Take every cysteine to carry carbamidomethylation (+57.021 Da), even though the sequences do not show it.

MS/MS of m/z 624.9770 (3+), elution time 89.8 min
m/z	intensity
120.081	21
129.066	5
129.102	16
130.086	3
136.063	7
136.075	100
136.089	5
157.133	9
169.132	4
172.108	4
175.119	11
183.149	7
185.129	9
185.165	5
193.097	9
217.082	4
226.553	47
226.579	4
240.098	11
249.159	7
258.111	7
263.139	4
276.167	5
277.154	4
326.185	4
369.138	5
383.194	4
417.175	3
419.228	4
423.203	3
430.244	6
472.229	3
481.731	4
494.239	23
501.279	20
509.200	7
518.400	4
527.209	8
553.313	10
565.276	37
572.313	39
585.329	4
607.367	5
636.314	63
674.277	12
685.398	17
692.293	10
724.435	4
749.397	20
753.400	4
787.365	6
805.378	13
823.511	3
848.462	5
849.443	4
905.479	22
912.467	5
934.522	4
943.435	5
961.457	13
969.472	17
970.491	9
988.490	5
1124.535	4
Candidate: EQESAFLVGYIAAAM[+15.9949]TR [very strong]
Theoretical neutral mass: 1871.9087 Da; Share of listed intensity explained: 73%; Backbone bonds with an ion: 12 of 16; From protein: ABC-type transport system, periplasmic component/surface lipoprotein (Ferpe_0004, H9U9H4); Protein positions: 130-146; Precursor neutral mass: 1871.909 Da; Order not shown by the fragments: E1-Q2, E3-F6
What each peak is:
120.081  Imm-F
136.075  Imm-Y
157.133  int IA-CO
175.119  y1
185.129  int IA
217.082  int ES
240.098  b2-H2O
249.159  int YI-CO
258.111  b2
276.167  y2
277.154  int YI
369.138  b3-H2O
419.228  int SAFL
423.203  y3
430.244  y4-CH4SO
494.239  y4
501.279  y5-CH4SO
527.209  b5-H2O
565.276  y5
572.313  y6-CH4SO
636.314  y6
674.277  b6-H2O
685.398  y7-CH4SO
692.293  b6
749.397  y7
787.365  b7-H2O
805.378  b7
848.462  y8-CH4SO
905.479  y9-CH4SO
912.467  y8
943.435  b9-H2O
961.457  b9
969.472  y9
1124.535  b10

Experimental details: Sampled organism(s): Fervidobacterium pennivorans DSM 9078. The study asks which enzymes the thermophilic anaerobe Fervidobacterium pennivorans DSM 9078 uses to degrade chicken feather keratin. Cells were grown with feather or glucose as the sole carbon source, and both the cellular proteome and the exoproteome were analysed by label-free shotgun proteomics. The peptides result from digestion with trypsin. Note that the instrument was Orbitrap Exploris 480.